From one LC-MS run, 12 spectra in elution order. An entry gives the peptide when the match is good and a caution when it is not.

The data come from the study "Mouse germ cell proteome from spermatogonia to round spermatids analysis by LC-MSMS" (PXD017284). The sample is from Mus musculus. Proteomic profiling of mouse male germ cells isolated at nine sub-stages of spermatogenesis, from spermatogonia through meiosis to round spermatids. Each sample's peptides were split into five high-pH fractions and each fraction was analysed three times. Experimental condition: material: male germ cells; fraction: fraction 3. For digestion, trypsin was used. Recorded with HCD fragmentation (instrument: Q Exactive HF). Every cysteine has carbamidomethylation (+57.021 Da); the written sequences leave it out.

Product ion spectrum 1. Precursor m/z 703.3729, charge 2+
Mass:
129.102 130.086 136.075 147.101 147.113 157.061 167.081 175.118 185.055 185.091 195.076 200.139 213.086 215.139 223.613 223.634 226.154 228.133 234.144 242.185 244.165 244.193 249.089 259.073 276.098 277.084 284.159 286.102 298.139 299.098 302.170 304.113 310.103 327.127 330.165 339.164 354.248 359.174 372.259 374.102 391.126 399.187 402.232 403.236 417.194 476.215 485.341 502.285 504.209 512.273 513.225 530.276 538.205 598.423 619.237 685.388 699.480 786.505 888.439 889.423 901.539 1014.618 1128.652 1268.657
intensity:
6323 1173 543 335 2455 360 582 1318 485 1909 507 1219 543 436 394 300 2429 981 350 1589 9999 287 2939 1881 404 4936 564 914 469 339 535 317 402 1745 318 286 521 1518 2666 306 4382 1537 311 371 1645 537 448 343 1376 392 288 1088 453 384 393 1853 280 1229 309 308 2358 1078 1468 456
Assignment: M[Oxidation]ENIDSTILKPK at M+1 0.99
Ions assigned:
244.165 y_2
129.102 y_1-H2O
277.084 b_2
391.126 b_3
249.089 a_2
372.259 y_3
147.113 y_1
226.154 y_2-H2O
901.539 y_8
259.073 b_2-H2O
327.127 b_3-CH4SO
417.194 int. IDST
242.185 int. LK
1128.652 y_10
504.209 b_4
786.505 y_7
200.139 int. NI-CO
130.086 y_1-NH3
1014.618 y_9
228.133 int. NI
286.102 int. DST-H2O
284.159 int. STI-H2O
213.086 b_2-CH4SO
476.215 a_4
302.170 int. STI
354.248 y_3-H2O
485.341 y_4
215.139 int. TI
619.237 b_5
598.423 y_5
304.113 int. DST
374.102 b_3-NH3
699.480 y_6

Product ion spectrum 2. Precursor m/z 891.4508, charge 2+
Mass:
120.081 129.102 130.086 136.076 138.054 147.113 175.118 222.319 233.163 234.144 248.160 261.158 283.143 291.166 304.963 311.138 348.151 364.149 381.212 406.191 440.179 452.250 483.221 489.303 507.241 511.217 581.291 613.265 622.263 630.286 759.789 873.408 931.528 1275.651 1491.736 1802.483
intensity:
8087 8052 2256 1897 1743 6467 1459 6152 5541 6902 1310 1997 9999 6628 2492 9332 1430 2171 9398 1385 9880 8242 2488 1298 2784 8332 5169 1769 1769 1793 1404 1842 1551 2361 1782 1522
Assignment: RVYATILNAGTN[Deamidated]TDGSK 0.98
Ions assigned:
129.102 y_1-H2O
234.144 y_2
291.166 y_3
147.113 y_1
507.241 y_5
483.221 y_10++
1275.651 b_12
130.086 y_1-NH3
136.076 Y immonium
1491.736 b_14
622.263 y_6
931.528 b_8
406.191 y_4

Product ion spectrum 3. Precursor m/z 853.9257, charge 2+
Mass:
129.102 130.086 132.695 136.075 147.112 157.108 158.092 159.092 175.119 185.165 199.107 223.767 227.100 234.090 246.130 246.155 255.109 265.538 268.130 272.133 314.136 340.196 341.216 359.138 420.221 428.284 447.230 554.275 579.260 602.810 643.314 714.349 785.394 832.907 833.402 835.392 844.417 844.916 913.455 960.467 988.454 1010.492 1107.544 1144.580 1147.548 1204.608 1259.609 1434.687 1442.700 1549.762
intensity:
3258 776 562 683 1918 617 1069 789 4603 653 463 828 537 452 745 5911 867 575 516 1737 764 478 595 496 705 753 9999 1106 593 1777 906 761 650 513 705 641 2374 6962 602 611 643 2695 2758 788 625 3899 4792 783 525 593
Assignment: RDISSSLNSLADSNAR at M+1 0.99
Ions assigned:
447.230 y_4
844.916 parent-NH3++
246.155 y_2
1259.609 b_12
175.119 y_1
844.417 parent-H2O++
272.133 b_2
158.092 y_1-NH3
255.109 b_2-NH3
1144.580 b_11
1434.687 y_14
833.402 y_8
1147.548 y_11
157.108 y_1-H2O
960.467 b_9
1549.762 y_15
1442.700 b_14-H2O

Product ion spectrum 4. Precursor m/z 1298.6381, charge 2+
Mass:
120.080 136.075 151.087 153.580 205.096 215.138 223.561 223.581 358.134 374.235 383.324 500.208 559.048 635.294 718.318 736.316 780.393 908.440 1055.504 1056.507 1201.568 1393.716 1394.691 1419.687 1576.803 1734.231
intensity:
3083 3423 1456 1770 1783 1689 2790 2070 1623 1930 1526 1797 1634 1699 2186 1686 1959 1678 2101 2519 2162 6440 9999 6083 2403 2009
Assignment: KMTQNDNQLQPIQFQYQDNIK at M+2 0.90
Ions assigned:
1394.691 b_12-NH3
1393.716 y_11
136.075 Y immonium
120.080 F immonium
1056.507 y_8 isotope
718.318 b_6
1201.568 b_10
1055.504 y_8
780.393 y_6
374.235 y_3
908.440 y_7
358.134 int. QND

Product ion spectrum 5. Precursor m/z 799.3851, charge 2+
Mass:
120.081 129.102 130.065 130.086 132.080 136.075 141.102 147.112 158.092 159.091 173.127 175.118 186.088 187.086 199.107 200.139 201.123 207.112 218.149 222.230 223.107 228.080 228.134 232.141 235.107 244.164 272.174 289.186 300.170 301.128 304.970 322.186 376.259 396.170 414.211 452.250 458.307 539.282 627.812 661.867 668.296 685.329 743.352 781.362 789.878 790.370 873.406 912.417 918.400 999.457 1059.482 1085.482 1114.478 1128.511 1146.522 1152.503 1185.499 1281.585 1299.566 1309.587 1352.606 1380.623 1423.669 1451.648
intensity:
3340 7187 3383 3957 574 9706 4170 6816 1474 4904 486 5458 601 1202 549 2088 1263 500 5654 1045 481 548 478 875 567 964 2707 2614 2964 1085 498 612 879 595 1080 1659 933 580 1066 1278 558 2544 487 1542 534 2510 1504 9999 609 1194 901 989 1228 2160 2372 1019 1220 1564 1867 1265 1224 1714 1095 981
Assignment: LN[Deamidated]DRIEMWSYAAK 0.90
Ions assigned:
136.075 Y immonium
129.102 y_1-H2O
147.112 y_1
218.149 y_2
159.091 W immonium
130.086 y_1-NH3
289.186 y_3
685.329 y_11++
790.370 parent-H2O++
1146.522 b_9
1128.511 b_9-H2O
200.139 y_2-H2O
1380.623 b_11
452.250 y_4
1281.585 a_10
873.406 b_7
1309.587 b_10
201.123 a_2
1423.669 a_12
627.812 y_10++
1451.648 b_12
1059.482 b_8
539.282 y_5
235.107 int. YA
207.112 int. YA-CO

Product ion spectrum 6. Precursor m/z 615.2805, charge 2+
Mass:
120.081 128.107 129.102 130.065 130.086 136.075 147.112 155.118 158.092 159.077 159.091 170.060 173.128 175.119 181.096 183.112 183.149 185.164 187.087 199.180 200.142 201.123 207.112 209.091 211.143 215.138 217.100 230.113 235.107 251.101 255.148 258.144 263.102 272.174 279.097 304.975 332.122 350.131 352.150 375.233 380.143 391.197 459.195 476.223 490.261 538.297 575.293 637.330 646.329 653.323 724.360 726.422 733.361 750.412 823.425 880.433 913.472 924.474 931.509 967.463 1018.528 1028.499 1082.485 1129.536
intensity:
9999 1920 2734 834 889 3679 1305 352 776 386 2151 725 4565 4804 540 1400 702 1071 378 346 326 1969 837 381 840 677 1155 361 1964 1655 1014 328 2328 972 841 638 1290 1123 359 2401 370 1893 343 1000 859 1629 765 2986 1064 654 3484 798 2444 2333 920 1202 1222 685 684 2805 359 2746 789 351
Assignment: FDSFSAVWDR 0.99
Ions assigned:
120.081 F immonium
175.119 y_1
967.463 y_8
733.361 y_6
263.102 b_2
159.091 W immonium
235.107 a_2
332.122 b_3-H2O
880.433 y_7
350.131 b_3
646.329 y_5
476.223 y_3
1082.485 y_9
158.092 y_1-NH3
575.293 y_4
459.195 y_3-NH3
258.144 int. SAV

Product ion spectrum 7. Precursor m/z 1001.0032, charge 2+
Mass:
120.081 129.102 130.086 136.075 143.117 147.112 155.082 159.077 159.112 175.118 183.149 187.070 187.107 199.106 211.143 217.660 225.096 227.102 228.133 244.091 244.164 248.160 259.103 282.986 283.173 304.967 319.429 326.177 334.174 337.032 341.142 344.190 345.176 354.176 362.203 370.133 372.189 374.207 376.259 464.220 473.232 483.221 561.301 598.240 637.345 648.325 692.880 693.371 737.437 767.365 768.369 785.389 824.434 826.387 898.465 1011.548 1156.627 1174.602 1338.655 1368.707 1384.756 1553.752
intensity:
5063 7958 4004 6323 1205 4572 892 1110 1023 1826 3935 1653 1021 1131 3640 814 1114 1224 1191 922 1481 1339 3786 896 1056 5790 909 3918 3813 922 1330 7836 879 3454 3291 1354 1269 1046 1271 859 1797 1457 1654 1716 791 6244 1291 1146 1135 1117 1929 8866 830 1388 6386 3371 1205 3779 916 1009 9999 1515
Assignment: GSGGLEDPLYLLHSAQNTK at M+1 0.99
Ions assigned:
1384.756 y_12
785.389 y_7
129.102 y_1-H2O
344.190 y_3-H2O
898.465 y_8
136.075 Y immonium
648.325 y_6
147.112 y_1
130.086 y_1-NH3
183.149 int. PL-CO
259.103 b_4
1174.602 y_10
211.143 int. PL
354.176 b_5-H2O
1011.548 y_9
362.203 y_3
768.369 y_7-NH3
473.232 y_4-NH3
598.240 b_7-H2O
561.301 y_5
483.221 b_6-H2O
826.387 b_9
248.160 y_2
692.880 y_12++
372.189 b_5
1156.627 y_10-H2O
228.133 int. GGL
737.437 int. PLYLLH
767.365 y_7-H2O
225.096 int. HS
159.077 int. SA
374.207 int. PLY
345.176 y_3-NH3

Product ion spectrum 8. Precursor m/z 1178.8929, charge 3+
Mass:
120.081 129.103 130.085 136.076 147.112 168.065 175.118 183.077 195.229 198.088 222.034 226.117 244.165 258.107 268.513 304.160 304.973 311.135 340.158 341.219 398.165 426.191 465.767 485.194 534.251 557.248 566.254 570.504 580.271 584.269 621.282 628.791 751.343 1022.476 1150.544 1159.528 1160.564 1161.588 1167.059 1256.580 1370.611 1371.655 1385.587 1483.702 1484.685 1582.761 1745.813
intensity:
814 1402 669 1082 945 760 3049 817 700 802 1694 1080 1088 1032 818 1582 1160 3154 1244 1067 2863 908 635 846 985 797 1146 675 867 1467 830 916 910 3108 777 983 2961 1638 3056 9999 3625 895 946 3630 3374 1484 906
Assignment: EAGASSVLSQGVDPQNTFYVLNPHSNLSSTEER at M+1 0.90
Ions assigned:
1256.580 y_11
1483.702 y_13
1370.611 y_12
311.135 b_4-H2O
1022.476 y_9
1167.059 y_20++
175.118 y_1
398.165 b_5-H2O
304.160 y_2
1582.761 y_14
584.269 b_7-H2O
340.158 int. PQN
136.076 Y immonium
226.117 int. PQ
258.107 b_3
534.251 y_4
1159.528 y_10
628.791 y_11++
1745.813 y_15
580.271 y_10++
485.194 b_6-H2O
621.282 y_5
183.077 b_2-H2O
120.081 F immonium

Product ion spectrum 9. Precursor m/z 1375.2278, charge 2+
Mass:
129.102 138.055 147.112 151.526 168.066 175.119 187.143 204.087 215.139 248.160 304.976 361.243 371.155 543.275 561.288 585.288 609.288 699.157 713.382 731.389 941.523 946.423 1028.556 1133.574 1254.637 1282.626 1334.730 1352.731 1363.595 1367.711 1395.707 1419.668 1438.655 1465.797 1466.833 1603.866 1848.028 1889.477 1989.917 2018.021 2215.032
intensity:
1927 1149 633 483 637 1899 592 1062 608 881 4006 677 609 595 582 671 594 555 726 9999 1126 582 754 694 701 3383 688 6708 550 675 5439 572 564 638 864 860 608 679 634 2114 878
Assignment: LTTTSGVQDELHLPLNSPLPGSELTK at M+2 0.90
Ions assigned:
731.389 y_7
1352.731 y_13
1395.707 b_13
1282.626 b_12
129.102 y_1-H2O
941.523 y_9
248.160 y_2
1028.556 y_10
713.382 y_7-H2O
1334.730 y_13-H2O
361.243 y_3
1367.711 a_13
585.288 int. PGSELT
1465.797 y_14
147.112 y_1
371.155 int. PGSE
215.139 b_2
543.275 b_6-H2O
187.143 a_2
561.288 b_6

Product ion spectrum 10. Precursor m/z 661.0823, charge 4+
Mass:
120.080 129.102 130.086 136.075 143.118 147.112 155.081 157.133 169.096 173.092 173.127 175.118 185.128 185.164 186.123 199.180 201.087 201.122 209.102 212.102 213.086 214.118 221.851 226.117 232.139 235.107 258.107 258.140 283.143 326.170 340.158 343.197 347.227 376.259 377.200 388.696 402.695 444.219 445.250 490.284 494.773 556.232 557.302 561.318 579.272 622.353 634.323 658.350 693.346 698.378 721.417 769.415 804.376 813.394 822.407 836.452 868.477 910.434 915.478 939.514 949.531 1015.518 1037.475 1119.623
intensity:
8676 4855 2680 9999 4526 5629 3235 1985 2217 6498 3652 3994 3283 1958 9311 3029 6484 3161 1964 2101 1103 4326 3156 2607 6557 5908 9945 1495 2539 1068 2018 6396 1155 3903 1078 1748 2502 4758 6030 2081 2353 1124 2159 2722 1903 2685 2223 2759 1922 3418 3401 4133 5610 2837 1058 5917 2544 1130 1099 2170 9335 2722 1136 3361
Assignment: NVLLDPQLVPGGGASEMAVAHALTEK plus an aluminium ion in place of three protons (+23.958 Da), site not determined 0.40
Ions assigned:
186.123 a_2
147.112 y_1
804.376 b_7
129.102 y_1-H2O
214.118 b_2
769.415 y_7
698.378 y_6
813.394 y_17++
561.318 y_5
130.086 y_1-NH3
868.477 y_8
939.514 y_9
212.102 int. PGG
490.284 y_4
340.158 int. PGGGA
579.272 b_5
258.140 y_2-H2O
377.200 y_3

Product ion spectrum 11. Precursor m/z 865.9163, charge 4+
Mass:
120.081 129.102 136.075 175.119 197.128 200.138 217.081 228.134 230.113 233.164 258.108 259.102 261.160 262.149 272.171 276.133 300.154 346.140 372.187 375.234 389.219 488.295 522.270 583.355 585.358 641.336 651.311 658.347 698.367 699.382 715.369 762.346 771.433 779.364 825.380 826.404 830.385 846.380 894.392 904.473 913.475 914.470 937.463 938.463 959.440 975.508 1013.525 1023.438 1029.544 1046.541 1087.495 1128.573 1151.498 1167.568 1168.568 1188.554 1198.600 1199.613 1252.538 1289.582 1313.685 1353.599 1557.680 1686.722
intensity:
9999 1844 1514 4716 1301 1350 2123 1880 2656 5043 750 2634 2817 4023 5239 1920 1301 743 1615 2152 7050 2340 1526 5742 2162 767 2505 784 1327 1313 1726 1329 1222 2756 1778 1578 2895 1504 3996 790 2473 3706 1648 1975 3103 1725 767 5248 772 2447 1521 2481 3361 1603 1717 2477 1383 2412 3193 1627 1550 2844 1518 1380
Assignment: LFQVSTLDAALSGNLSGVEGFTTQEDQEM[Oxidation]LSR at M+1 0.98
Ions assigned:
120.081 F immonium
389.219 b_3
1023.438 y_8
233.164 a_2
175.119 y_1
262.149 y_2
894.392 y_7
1151.498 y_9
1252.538 y_10
959.440 y_8-CH4SO
1353.599 y_11
261.160 b_2
779.364 y_6
230.113 int. TQ
259.102 int. SGN
651.311 y_5
1046.541 b_10
375.234 y_3
276.133 int. FQ
228.134 int. QV
715.369 y_6-CH4SO
975.508 b_9
372.187 b_3-NH3
522.270 y_4
1087.495 y_9-CH4SO
1557.680 y_13
1686.722 y_14
200.138 int. QV-CO
762.346 y_6-NH3
300.154 int. LDA
771.433 b_7-H2O
904.473 b_8
658.347 b_6-H2O
258.108 int. QE

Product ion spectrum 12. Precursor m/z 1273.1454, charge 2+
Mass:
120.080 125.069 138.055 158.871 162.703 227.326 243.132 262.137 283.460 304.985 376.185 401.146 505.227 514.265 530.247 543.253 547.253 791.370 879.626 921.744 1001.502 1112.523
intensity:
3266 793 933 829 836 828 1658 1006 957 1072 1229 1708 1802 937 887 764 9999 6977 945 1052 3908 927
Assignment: FDLEIAVEQQLGAQPLPFPGMDK at M+2 0.90
Ions assigned:
547.253 y_5
791.370 y_7
1001.502 y_9
120.080 F immonium
505.227 b_4
401.146 int. PGMD
243.132 int. LE
376.185 b_3
262.137 y_2
1112.523 y_10-NH3